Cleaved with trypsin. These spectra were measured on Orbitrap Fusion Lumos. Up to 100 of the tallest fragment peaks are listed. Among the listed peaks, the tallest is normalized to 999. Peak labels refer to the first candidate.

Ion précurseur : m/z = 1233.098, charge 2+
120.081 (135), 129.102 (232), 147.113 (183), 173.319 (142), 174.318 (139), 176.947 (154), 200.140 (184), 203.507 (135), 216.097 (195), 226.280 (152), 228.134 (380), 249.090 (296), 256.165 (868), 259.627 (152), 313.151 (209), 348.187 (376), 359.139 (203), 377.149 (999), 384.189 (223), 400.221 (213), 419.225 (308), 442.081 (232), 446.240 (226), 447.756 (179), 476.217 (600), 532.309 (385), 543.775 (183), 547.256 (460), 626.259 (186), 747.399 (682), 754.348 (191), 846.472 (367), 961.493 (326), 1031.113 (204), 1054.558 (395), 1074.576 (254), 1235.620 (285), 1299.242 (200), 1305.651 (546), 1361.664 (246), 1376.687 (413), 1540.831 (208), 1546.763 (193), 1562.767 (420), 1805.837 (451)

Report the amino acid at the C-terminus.
Lysine, symbol K.

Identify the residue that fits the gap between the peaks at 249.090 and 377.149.
Difference 128.059, in line with glutamine (Q) (residue mass 128.059).

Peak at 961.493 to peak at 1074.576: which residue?
gap=113.083; residue=leucine or isoleucine (L/I); residue mass=113.084

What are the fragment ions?
y1-H2O 129.102 | y1 147.113 | int. QV-CO 200.140 | int. SQ 216.097 | int. QV 228.134 | b2 249.090 | b3-CH4SO 313.151 | y3 348.187 | b3-H2O 359.139 | b3 377.149 | int. TQVA 400.221 | y4 419.225 | b4 476.217 | y5 532.309 | b5 547.256 | y7 747.399 | y8 846.472 | y9 961.493 | y10 1074.576 | y12 1305.651 | y13 1376.687 | y14 1562.767 | b16 1805.837

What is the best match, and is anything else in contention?
- M(ox)TQVAINEWAAC(cam)LDVSQLASNK [0.99]

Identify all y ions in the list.
y1, y3, y4, y5, y7, y8, y9, y10, y12, y13 and y14.